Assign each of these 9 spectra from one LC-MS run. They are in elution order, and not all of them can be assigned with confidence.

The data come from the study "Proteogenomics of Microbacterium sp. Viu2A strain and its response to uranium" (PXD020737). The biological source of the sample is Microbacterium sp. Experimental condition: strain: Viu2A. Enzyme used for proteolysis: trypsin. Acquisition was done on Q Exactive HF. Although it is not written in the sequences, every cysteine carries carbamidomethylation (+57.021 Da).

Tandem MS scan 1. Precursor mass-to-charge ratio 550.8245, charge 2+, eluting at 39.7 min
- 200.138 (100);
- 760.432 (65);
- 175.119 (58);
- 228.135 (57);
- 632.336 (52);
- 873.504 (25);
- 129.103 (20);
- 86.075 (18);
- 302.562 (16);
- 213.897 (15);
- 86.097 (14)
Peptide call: NLLKTQLDR, probability 0.99
Chemical formula: C47H85N15O15
Theoretical neutral mass: 1099.6350 Da
Share of listed intensity explained: 79%
Backbone bonds with an ion: 4 of 8
Precursor neutral mass: 1099.634 Da
Assignments:
- 200.138 (100) "a2";
- 760.432 (65) "y6";
- 175.119 (58) "y1";
- 228.135 (57) "b2";
- 632.336 (52) "y5";
- 873.504 (25) "?";
- 129.103 (20) "?";
- 86.075 (18) "?";
- 302.562 (16) "?";
- 213.897 (15) "?";
- 86.097 (14) "imm. L/I"

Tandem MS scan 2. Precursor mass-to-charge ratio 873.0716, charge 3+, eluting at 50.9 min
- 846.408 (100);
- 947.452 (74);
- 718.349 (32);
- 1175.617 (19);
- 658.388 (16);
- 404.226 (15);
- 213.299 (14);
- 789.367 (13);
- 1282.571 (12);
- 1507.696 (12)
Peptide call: ITSVTRPADAYCDGYTGAANESAAR, probability 0.90
Chemical formula: C108H169N33O41S
Theoretical neutral mass: 2616.1874 Da
Share of listed intensity explained: 91%
Backbone bonds with an ion: 8 of 24
Precursor neutral mass: 2616.193 Da
Assignments:
- 846.408 (100) "y9";
- 947.452 (74) "y10";
- 718.349 (32) "y7";
- 1175.617 (19) "b11";
- 658.388 (16) "b6";
- 404.226 (15) "y4";
- 213.299 (14) "?";
- 789.367 (13) "?";
- 1282.571 (12) "y13";
- 1507.696 (12) "b14"

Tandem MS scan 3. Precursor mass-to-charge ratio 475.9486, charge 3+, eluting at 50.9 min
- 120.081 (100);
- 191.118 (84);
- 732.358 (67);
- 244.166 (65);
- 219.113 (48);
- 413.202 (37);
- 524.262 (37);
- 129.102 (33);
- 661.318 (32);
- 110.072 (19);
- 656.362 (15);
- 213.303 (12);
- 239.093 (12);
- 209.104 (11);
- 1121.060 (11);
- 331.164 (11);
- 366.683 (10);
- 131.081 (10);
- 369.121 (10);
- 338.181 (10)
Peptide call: KKSLAELPSLDPK, probability 0.90
Chemical formula: C64H112N16O20
Theoretical neutral mass: 1424.8239 Da
Share of listed intensity explained: 18%
Backbone bonds with an ion: 3 of 12
Precursor neutral mass: 1424.824 Da
Assignments:
- 120.081 (100) "?";
- 191.118 (84) "?";
- 732.358 (67) "?";
- 244.166 (65) "y2";
- 219.113 (48) "?";
- 413.202 (37) "?";
- 524.262 (37) "?";
- 129.102 (33) "b2 2+";
- 661.318 (32) "?";
- 110.072 (19) "?";
- 656.362 (15) "y6";
- 213.303 (12) "?";
- 239.093 (12) "?";
- 209.104 (11) "?";
- 1121.060 (11) "?";
- 331.164 (11) "?";
- 366.683 (10) "?";
- 131.081 (10) "?";
- 369.121 (10) "?";
- 338.181 (10) "?"

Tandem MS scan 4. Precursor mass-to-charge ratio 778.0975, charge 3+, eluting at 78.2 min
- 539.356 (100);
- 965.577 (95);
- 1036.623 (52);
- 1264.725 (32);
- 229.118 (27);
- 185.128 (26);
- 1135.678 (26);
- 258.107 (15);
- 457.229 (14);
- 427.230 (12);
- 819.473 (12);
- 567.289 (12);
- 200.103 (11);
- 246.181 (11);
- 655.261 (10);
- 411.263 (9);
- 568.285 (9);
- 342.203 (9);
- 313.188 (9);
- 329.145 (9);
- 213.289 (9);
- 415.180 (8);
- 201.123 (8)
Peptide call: LAQEADLDLVEVAPNSKPPVVK, probability 0.90
Chemical formula: C104H174N26O34
Theoretical neutral mass: 2331.2686 Da
Share of listed intensity explained: 88%
Backbone bonds with an ion: 8 of 21
Precursor neutral mass: 2331.271 Da
Assignments:
- 539.356 (100) "y5";
- 965.577 (95) "y9";
- 1036.623 (52) "y10";
- 1264.725 (32) "y12";
- 229.118 (27) "int(DL)";
- 185.128 (26) "b2";
- 1135.678 (26) "y11";
- 258.107 (15) "int(QE)";
- 457.229 (14) "int(DLDL)";
- 427.230 (12) "int(PNSK)";
- 819.473 (12) "?";
- 567.289 (12) "?";
- 200.103 (11) "int(AQ)";
- 246.181 (11) "y2";
- 655.261 (10) "?";
- 411.263 (9) "?";
- 568.285 (9) "?";
- 342.203 (9) "int(LDL)";
- 313.188 (9) "b3";
- 329.145 (9) "int(AQE)";
- 213.289 (9) "?";
- 415.180 (8) "int(ADLD)";
- 201.123 (8) "int(DL-CO)"

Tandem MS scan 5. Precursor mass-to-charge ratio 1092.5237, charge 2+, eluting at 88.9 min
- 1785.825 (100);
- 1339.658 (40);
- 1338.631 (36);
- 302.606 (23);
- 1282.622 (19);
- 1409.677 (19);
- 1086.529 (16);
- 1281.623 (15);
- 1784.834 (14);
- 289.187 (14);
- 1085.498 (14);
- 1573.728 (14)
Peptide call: TGLQPDYAGPVFTNQGDTFR, probability 0.90
Chemical formula: C97H142N26O32
Theoretical neutral mass: 2183.0283 Da
Share of listed intensity explained: 36%
Backbone bonds with an ion: 5 of 19
Precursor neutral mass: 2183.033 Da
Assignments:
- 1785.825 (100) "?";
- 1339.658 (40) "?";
- 1338.631 (36) "y12";
- 302.606 (23) "?";
- 1282.622 (19) "y11 iso1";
- 1409.677 (19) "y13";
- 1086.529 (16) "?";
- 1281.623 (15) "y11";
- 1784.834 (14) "y16";
- 289.187 (14) "?";
- 1085.498 (14) "y9";
- 1573.728 (14) "?"

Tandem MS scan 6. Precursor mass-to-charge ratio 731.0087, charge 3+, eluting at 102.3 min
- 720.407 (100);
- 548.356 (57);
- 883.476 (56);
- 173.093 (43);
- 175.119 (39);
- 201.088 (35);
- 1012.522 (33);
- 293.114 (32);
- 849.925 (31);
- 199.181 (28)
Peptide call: EAYEATGRWDEYGDLLFR, probability 0.90
Chemical formula: C99H139N25O32
Theoretical neutral mass: 2190.0018 Da
Share of listed intensity explained: 94%
Backbone bonds with an ion: 7 of 17
Precursor neutral mass: 2190.004 Da
Assignments:
- 720.407 (100) "y6";
- 548.356 (57) "y4";
- 883.476 (56) "y7";
- 173.093 (43) "a2";
- 175.119 (39) "y1";
- 201.088 (35) "b2";
- 1012.522 (33) "y8";
- 293.114 (32) "int(YE)";
- 849.925 (31) "y14 2+";
- 199.181 (28) "?"

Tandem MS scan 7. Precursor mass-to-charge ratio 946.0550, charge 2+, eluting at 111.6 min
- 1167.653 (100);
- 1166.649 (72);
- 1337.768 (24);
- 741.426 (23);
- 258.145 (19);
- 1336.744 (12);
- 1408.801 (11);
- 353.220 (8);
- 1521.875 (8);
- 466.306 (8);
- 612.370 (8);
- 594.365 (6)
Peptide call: SVAILAGLPQTVPGLAVER, probability 0.90
Chemical formula: C85H147N23O25
Theoretical neutral mass: 1890.0938 Da
Share of listed intensity explained: 85%
Backbone bonds with an ion: 5 of 18
Precursor neutral mass: 1890.095 Da
Assignments:
- 1167.653 (100) "y11 iso1";
- 1166.649 (72) "y11";
- 1337.768 (24) "?";
- 741.426 (23) "y7";
- 258.145 (19) "b3";
- 1336.744 (12) "y13";
- 1408.801 (11) "?";
- 353.220 (8) "b4-H2O";
- 1521.875 (8) "?";
- 466.306 (8) "b5-H2O";
- 612.370 (8) "b7";
- 594.365 (6) "b7-H2O"

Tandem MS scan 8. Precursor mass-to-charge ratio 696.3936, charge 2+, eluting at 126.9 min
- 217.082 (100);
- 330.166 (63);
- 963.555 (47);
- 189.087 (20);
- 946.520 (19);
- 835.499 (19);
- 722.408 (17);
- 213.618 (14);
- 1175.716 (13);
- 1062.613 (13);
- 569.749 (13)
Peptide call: SELVQIVDLFTK, probability 0.90
Chemical formula: C64H106N14O20
Theoretical neutral mass: 1390.7708 Da
Share of listed intensity explained: 92%
Backbone bonds with an ion: 5 of 11
Precursor neutral mass: 1390.773 Da
Assignments:
- 217.082 (100) "b2";
- 330.166 (63) "b3";
- 963.555 (47) "y8";
- 189.087 (20) "a2";
- 946.520 (19) "y8-NH3";
- 835.499 (19) "y7";
- 722.408 (17) "y6";
- 213.618 (14) "?";
- 1175.716 (13) "y10";
- 1062.613 (13) "y9";
- 569.749 (13) "?"

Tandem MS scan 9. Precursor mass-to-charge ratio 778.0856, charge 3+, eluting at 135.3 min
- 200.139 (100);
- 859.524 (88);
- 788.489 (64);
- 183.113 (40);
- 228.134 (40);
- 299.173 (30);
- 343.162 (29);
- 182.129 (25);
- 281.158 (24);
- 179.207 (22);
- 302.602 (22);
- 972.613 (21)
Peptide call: QVAINDIGSAEDFLAAVEKTLK, probability 0.60
Precursor neutral mass: 2331.235 Da
Assignments:
- 200.139 (100) "a2";
- 859.524 (88) "y8";
- 788.489 (64) "y7";
- 183.113 (40) "?";
- 228.134 (40) "b2";
- 299.173 (30) "b3";
- 343.162 (29) "int(IND)";
- 182.129 (25) "?";
- 281.158 (24) "b3-H2O";
- 179.207 (22) "?";
- 302.602 (22) "?";
- 972.613 (21) "y9"